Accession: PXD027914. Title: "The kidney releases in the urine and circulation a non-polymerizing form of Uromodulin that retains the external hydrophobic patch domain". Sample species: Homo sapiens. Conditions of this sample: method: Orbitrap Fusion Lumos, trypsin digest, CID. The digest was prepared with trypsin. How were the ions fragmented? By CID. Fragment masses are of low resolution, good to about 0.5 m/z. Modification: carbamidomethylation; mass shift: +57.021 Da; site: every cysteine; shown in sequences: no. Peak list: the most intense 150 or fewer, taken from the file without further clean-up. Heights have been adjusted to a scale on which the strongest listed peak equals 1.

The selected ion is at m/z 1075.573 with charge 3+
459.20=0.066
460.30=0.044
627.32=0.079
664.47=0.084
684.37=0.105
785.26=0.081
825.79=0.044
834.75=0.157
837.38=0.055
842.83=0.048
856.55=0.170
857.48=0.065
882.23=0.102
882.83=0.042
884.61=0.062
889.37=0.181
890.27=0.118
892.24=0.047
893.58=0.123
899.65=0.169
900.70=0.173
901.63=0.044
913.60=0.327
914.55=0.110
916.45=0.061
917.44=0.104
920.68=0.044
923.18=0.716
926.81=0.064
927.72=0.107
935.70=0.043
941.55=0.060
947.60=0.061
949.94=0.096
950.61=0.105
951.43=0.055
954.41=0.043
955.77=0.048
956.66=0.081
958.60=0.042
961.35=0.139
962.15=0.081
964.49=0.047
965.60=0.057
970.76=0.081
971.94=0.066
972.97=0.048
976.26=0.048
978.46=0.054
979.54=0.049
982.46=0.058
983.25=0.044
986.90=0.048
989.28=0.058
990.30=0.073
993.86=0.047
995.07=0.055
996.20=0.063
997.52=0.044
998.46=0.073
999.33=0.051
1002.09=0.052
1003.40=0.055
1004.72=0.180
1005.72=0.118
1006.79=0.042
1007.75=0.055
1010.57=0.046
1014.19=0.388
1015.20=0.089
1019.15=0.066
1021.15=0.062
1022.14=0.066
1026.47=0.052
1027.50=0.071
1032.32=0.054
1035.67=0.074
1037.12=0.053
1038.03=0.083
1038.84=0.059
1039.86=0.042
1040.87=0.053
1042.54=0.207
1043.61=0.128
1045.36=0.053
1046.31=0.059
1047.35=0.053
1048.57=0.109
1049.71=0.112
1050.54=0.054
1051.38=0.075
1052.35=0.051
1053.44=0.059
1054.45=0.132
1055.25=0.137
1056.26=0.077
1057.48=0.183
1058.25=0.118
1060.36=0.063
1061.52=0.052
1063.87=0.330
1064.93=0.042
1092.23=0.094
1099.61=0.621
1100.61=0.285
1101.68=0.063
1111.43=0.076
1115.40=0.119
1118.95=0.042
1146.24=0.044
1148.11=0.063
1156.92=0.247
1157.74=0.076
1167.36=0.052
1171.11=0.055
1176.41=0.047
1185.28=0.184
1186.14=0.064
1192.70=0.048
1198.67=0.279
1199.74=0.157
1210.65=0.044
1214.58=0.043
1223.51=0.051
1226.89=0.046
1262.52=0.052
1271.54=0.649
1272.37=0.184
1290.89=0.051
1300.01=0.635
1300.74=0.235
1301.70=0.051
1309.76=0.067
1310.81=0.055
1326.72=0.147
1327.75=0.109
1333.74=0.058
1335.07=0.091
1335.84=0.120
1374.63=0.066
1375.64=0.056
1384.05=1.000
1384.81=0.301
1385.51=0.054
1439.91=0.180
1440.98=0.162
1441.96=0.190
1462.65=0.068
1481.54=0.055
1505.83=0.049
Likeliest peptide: LTEDPAGPSQN[Deamidated]LTHPLLLQVGEGPEAVLTVK
Probability correct: 85%
Other possibilities: LTEDPAGPSQ[Deamidated]NLTHPLLLQVGEGPEAVLTVK, 10%
Same sequence; the site is what is uncertain.
Elemental formula: C143H234N36O48
Calculated mass: 3223.6976 Da
Share of listed intensity explained: 49%
Bond coverage: 16 of 30
From protein: Inter-alpha-trypsin inhibitor heavy chain H5 (ITIH5, Q86UX2)
Protein's organism: Homo sapiens
Order taken from the database: P5-A6, P8-Q10, L12-H14, P15-L17, P24-K31
Peaks accounted for, assuming the first:
459.20  b4
627.32  b6
684.37  b7
856.55  y8
857.48  y8 iso1
882.23  y17++
893.58  b17++
913.60  y9
914.55  y9 iso1
923.18  y27+++
949.94  b18++
961.35  y28+++
978.46  b10-H2O
1014.19  b19++
1038.03  y30+++
1042.54  y10
1043.61  y10 iso1
1063.87  b20++
1092.23  b21++
1099.61  y11
1100.61  y11 iso1
1111.43  b11
1115.40  y21++
1156.92  b22++
1185.28  b23++
1198.67  y12
1199.74  y12 iso1
1271.54  y24++
1300.01  y25++
1326.72  y13
1327.75  y13 iso1
1384.05  y27++
1439.91  y14 or b28++
1462.65  b14
1505.83  y29++